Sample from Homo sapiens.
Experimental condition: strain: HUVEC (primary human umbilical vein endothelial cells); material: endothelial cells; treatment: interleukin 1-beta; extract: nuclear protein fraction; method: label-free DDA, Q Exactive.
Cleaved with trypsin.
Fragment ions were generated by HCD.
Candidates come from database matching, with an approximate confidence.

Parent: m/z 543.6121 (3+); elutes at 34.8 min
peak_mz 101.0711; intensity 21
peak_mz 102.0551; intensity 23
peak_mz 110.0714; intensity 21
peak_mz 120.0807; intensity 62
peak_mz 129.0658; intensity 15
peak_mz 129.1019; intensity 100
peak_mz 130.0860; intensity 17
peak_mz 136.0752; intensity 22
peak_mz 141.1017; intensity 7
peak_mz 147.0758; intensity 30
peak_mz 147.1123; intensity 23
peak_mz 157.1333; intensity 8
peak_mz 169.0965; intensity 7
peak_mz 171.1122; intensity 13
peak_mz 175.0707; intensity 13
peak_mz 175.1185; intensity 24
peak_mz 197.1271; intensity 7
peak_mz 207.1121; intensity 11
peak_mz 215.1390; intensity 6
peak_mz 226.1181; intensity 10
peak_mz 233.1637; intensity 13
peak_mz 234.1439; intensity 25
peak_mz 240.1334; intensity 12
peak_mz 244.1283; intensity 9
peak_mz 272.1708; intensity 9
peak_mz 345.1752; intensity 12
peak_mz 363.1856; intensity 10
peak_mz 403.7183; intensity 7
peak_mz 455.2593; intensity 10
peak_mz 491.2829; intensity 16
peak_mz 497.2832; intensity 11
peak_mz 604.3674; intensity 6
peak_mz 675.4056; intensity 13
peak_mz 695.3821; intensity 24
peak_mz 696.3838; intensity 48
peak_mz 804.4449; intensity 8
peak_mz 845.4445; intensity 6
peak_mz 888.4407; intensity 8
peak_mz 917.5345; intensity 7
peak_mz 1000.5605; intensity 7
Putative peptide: SSFDKM[Oxidation]IEAIKESK
Conf.: 99%
Modified residues: oxidation on M6
Elemental formula: C70H117N17O25S
Calculated monoisotopic mass: 1627.8127 Da
Precursor mass error: +1.1 ppm
Matched intensity: 53%
Source protein: FACT complex subunit SPT16 (SUPT16H, Q9Y5B9)
Residues: 116-129
Species: Homo sapiens
Residues whose order the peaks leave open: F3-M6
Peak annotations:
y1-H2O+: 129.1019
imm. F: 120.0807
a2+: 147.0758
y2+: 234.1439
y1+: 147.1123
imm. E: 102.0551
y1-NH3+: 130.0860
y4+: 491.2829
y6+: 675.4056
b2+: 175.0707
y3-H2O+: 345.1752
y3+: 363.1856
y7+: 804.4449
y9-CH4SO+: 1000.5605
y8+: 917.5345
y5+: 604.3674